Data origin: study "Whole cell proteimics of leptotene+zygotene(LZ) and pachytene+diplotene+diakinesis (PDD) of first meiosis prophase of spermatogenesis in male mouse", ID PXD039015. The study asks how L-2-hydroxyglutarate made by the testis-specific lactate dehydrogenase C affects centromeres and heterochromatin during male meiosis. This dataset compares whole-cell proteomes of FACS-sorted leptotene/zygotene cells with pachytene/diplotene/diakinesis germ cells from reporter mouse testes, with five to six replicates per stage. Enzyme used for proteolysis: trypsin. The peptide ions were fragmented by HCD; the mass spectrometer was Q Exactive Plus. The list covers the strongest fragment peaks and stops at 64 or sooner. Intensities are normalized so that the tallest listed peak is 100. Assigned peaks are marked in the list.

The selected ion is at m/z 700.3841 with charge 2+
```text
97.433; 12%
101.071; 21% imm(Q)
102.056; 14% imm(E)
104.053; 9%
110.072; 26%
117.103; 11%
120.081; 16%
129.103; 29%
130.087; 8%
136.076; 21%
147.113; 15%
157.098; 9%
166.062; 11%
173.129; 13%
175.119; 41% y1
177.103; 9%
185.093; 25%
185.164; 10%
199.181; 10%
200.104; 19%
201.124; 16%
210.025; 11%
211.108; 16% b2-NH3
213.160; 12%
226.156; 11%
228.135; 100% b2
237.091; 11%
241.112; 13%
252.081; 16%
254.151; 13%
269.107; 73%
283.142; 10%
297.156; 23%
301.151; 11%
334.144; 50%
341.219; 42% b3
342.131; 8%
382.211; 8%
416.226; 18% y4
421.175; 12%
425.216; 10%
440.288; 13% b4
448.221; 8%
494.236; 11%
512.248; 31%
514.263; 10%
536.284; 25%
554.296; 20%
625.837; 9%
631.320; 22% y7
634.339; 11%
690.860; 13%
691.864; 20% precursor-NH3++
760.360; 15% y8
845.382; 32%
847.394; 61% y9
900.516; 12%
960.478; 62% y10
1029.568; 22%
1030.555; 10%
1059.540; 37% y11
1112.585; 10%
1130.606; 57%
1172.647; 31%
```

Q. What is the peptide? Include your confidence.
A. VQIVLSEGSAPSGR
Reliability: 0.99
Probable second peptide in the scan: QATPGVPAQQSPSM [z=2] - b2 at 200.104; y2 at 237.091; b3 at 301.151; y3 at 334.144; y4 at 421.175; b6 at 554.296; y8 at 845.382